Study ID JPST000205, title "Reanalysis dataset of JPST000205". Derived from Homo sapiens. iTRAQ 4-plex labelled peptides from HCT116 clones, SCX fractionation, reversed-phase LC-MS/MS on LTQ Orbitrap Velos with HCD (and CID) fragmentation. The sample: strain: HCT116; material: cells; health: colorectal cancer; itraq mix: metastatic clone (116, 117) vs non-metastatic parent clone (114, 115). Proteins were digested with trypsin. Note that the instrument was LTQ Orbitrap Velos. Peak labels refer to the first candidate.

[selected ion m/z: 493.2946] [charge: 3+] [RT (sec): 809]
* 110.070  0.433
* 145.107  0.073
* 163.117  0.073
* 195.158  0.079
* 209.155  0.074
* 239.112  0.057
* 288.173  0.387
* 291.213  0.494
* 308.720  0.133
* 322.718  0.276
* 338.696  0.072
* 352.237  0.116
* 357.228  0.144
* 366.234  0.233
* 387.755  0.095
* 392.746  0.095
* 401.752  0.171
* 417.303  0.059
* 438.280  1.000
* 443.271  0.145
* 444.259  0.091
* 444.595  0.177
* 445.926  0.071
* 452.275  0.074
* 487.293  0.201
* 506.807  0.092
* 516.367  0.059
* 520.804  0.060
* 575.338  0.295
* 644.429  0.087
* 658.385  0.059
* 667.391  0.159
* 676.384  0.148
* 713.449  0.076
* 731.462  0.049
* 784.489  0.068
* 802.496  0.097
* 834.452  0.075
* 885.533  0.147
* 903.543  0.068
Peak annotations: y1 291.213; y2 438.280; y3 575.338; y3 2+ 288.173; y4 676.384; y4 2+ 338.696; y6 834.452; b1 417.303; b1 2+ 209.155; b2 516.367; b3 644.429; b3 2+ 322.718; b4 731.462; b4 2+ 366.234; b5 802.496; b5 2+ 401.752; b6 903.543; b6 2+ 452.275; b7 2+ 520.804; b4-H2O 713.449; b4-H2O 2+ 357.228; b5-H2O 784.489; b5-H2O 2+ 392.746; b6-H2O 885.533; b6-H2O 2+ 443.271; p-H2O 3+ 487.293; int(TH) 239.112; imm. H 110.070; intact tag 145.107
Proposed peptides:
#1 (itraq4)-K(itraq4)VQSATHFK(itraq4), probability 90%
Mods: an iTRAQ 4-plex tag on the N-terminus, an iTRAQ 4-plex tag on K1 and an iTRAQ 4-plex tag on K9; Formula: C59[13C]9H112N17[15N]3O16; Cleavages seen: 8 of 8; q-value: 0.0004; Neutral mass: 1476.862 Da